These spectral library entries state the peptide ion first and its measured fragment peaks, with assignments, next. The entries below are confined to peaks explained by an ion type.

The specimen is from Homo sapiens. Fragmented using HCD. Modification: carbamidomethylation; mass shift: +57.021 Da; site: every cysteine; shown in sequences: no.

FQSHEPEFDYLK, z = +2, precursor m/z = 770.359
110.071 25 imm(H)
120.081 67 imm(F)
129.103 33 y1-H2O
130.086 25 y1-NH3
136.076 37 imm(Y)
147.113 30 y1
197.103 10 int. SH-CO
207.089 5 int. SH-H2O
225.098 38 int. SH
227.103 9 int. EP
239.115 4 int. HE-CO
249.097 7 int. HE-H2O
259.109 17 b2-NH3
260.197 18 y2
267.109 16 int. HE
276.134 27 b2
336.132 6 int. SHE-H2O
345.159 4 b3-H2O
354.141 35 int. SHE
363.169 6 b3
423.260 38 y3
472.229 6 a4
482.216 8 b4-H2O
489.197 24 int. PEFD
500.225 7 b4
538.288 8 y4
559.228 5 b9²⁺
601.271 9 a5
629.268 58 b5
632.793 7 y10²⁺
652.263 18 int. PEFDY
685.353 21 y5
687.830 6 y11-H2O²⁺
765.346 6 int. PEFDYL
814.396 6 y6
911.453 100 y7
1022.484 8 y8-H2O
1040.499 10 y8
1117.454 42 b9
1177.547 8 y9
1264.576 20 y10
1280.521 16 b10
Confidence in the match: 0.99

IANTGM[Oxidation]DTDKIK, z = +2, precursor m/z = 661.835
129.103 87 y1-H2O
130.087 47 y1-NH3
147.113 58 y1
157.134 69 a2
185.129 81 b2
186.088 23 int. AN
188.104 13 int. NT-CO
216.098 48 int. NT
242.187 12 y2-H2O
260.197 51 y2
299.172 30 b3
370.282 12 y3-H2O
382.209 8 b4-H2O
388.292 67 y3
400.221 10 b4
462.228 25 y8²⁺
480.755 9 y9-CH4SO²⁺
503.321 8 y4
503.748 29 y9-H2O²⁺
512.754 37 y9²⁺
537.777 35 y10-CH4SO²⁺
560.771 33 y10-H2O²⁺
561.264 28 y10-NH3²⁺
569.775 48 y10²⁺
573.295 45 y11-CH4SO²⁺
596.286 10 y11-H2O²⁺
596.781 12 y11-NH3²⁺
604.367 65 y5
605.291 53 y11²⁺
629.838 41 precursor-CH4SO²⁺
719.397 51 y6
859.451 100 y8-CH4SO
866.433 28 y7
923.449 91 y8
960.497 54 y9-CH4SO
1024.498 56 y9
1063.483 8 b10
1120.532 9 y10-H2O
1121.507 9 y10-NH3
1138.542 37 y10
1145.585 11 y11-CH4SO
1158.555 11 b11-H2O
1209.582 12 y11
Confidence in the match: 0.99